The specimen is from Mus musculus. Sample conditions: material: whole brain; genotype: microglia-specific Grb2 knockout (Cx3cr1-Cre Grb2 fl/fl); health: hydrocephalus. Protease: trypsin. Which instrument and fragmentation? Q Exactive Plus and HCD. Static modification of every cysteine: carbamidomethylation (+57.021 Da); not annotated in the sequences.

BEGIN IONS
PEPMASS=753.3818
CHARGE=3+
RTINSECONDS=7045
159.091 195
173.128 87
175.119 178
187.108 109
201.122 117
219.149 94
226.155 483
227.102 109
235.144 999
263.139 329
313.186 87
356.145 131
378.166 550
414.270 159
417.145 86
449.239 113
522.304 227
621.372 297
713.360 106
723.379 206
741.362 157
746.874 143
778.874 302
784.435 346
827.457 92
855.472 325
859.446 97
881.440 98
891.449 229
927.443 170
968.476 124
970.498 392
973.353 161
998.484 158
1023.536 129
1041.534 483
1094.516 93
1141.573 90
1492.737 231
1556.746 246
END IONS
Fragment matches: 235.144 a2; 378.166 b3; 1041.534 y9; 226.155 int(PK); 970.498 y8; 784.435 y6; 263.139 b2; 855.472 y7; 778.874 y14 2+; 621.372 y5; 1556.746 y14; 1492.737 y14-CH4SO; 891.449 y16 2+; 522.304 y4; 175.119 y1; 746.874 y14-CH4SO 2+; 201.122 int(VT); 859.446 y16-CH4SO 2+; 173.128 int(VT-CO); 417.145 int(PGM[+15.9949]D)
Suggested sequence: YVDVPKPGM[+15.9949]DVADAYVTFVR
Estimated probability: 90%
Modifications: oxidation on M9
Monoisotopic mass: 2257.1089 Da
Mass error: +6.5 ppm
Share of listed intensity explained: 70%
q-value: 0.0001
Source protein: Calcium-dependent secretion activator 1 (Cadps, Q80TJ1)
Species: Mus musculus
Order not shown by the fragments: Y1-V2, P5-K6, P7-V11, T17-V19